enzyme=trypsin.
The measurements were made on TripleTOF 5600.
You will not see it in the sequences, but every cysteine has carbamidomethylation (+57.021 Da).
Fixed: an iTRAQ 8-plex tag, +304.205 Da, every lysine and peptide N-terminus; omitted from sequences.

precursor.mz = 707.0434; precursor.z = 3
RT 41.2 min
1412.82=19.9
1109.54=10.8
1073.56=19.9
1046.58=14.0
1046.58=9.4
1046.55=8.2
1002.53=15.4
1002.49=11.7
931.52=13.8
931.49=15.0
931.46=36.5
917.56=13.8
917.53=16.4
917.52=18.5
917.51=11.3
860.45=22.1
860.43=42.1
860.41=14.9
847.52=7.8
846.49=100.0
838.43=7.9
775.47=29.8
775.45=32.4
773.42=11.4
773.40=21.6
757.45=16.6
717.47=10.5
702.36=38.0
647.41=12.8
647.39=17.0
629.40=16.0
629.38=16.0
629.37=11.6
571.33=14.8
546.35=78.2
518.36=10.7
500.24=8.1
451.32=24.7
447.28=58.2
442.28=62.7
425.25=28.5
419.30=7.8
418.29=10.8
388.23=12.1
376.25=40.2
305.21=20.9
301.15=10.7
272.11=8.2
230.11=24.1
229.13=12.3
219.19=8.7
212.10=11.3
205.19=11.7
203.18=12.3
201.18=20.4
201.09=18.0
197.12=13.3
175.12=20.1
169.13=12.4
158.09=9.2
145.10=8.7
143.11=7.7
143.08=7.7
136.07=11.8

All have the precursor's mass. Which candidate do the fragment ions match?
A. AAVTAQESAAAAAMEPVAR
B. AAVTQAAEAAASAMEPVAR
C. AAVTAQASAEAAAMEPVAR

Answer: B
A count of matched b and y ions gives 10 for A, 17 for B and 11 for C.

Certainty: confident
Marked peaks:
143.08	int. AA
175.12	y1
201.09	int. AE
212.10	int. TQ-H2O
229.13	y2-NH3
230.11	int. TQ
301.15	int. TQA
376.25	b1
419.30	a2
425.25	y4-NH3
442.28	y4
447.28	b2
518.36	a3
546.35	b3
571.33	y5
629.40	b4-H2O
647.41	b4
702.36	y6
757.45	b5-H2O
773.40	y7
775.47	b5
846.49	b6
860.43	y8
917.53	b7
931.46	y9
1002.49	y10
1046.58	b8
1073.56	y11